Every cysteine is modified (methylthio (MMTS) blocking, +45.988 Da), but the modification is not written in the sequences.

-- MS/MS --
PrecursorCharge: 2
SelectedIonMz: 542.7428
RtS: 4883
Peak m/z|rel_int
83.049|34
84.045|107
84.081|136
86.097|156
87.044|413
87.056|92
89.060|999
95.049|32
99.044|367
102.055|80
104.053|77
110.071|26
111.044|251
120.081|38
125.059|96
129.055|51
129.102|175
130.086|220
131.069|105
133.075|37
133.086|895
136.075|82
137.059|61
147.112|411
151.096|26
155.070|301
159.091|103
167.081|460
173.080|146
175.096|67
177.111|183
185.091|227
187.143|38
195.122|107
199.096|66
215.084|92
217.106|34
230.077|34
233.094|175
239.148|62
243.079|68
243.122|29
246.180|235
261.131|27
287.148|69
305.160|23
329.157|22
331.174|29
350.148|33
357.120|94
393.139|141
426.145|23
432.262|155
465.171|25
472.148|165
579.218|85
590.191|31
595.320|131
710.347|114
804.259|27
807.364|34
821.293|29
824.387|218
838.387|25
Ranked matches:
1) EMNDYWVK - 99%
Modifications: none
Elemental formula: C49H69N11O15S
Theoretical neutral mass: 1083.4695 Da
Explained intensity: 35%
Bond coverage: 6 of 7
Species: Saccharomyces cerevisiae
Neutral mass: 1083.471 Da
Order not fixed by the main ion series: E1-M2
Fragment annotation: y1 at 147.112; y2 at 246.180; y3 at 432.262; y4 at 595.320; y5 at 710.347; y6 at 824.387; y1-H2O at 129.102; y1-NH3 at 130.086; y6-NH3 at 807.364; b2-H2O at 243.079; b3-H2O at 357.120; b4-H2O at 472.148; b6-H2O at 821.293; a1 at 102.055; a2 at 233.094; internal-NDY at 393.139; internal-DYW at 465.171; internal-NDYW at 579.218; Imm-E-H2O at 84.045; Imm-K-NH3 at 84.081; Imm-N at 87.056; Imm-M at 104.053; Imm-Y at 136.075; Imm-W at 159.091

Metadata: Taxonomy: Saccharomyces cerevisiae. The protease here was trypsin. Tandem mass spectra were obtained on Q Exactive.